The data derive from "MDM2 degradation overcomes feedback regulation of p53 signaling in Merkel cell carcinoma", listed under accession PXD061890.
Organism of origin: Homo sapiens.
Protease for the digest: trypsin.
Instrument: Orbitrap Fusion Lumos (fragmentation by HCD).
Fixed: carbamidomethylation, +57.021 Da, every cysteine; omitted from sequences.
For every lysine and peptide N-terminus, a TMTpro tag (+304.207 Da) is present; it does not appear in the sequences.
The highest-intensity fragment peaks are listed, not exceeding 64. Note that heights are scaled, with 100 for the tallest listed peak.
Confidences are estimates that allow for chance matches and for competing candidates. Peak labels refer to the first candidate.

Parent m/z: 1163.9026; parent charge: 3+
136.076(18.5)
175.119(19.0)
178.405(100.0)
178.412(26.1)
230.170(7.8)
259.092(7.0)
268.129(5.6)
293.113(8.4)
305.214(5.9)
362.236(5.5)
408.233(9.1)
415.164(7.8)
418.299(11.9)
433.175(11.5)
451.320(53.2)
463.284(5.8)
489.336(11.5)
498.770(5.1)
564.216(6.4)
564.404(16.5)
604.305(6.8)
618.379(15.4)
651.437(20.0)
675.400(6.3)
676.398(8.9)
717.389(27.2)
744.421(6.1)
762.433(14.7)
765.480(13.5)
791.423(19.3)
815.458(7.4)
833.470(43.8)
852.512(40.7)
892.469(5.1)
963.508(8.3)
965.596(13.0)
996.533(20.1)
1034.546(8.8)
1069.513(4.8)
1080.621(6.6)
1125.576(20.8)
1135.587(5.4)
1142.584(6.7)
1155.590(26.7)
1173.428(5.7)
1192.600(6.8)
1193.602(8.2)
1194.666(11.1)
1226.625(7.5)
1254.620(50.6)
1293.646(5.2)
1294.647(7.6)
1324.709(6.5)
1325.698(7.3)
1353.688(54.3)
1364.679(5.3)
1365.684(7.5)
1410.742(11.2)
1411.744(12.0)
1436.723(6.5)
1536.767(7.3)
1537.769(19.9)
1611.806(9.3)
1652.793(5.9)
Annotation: imm(Y) at 136.076, int EE at 259.092, int YE at 293.113, whole tag at 305.214, b1 at 418.299, int PTSM[Oxidation] at 433.175, y1 at 451.320, b2 at 489.336, int PTSM[Oxidation]M at 564.216, y2 at 564.404, b3 at 618.379, y3 at 651.437, b4 at 675.400, b5-H2O at 744.421, b5 at 762.433, y4 at 765.480, b6-H2O at 815.458, b6 at 833.470, y5 at 852.512, y6 at 965.596, b7 at 996.533, y7 at 1080.621, b8 at 1125.576, y8 at 1194.666, a9 at 1226.625, b9 at 1254.620, a10 at 1325.698, b10 at 1353.688, y10 at 1410.742, y10 M+1 at 1411.744
Candidate: LAEGSAYEEVPTSM[Oxidation]MYSENDISNSIK (prob. 50%); or LAEGSAYEEVPTSMM[Oxidation]YSENDISNSIK (prob. 50%)
From protein: 1-phosphatidylinositol 4,5-bisphosphate phosphodiesterase gamma-1 (PLCG1, P19174); Position in protein: 466-491; Organism: Homo sapiens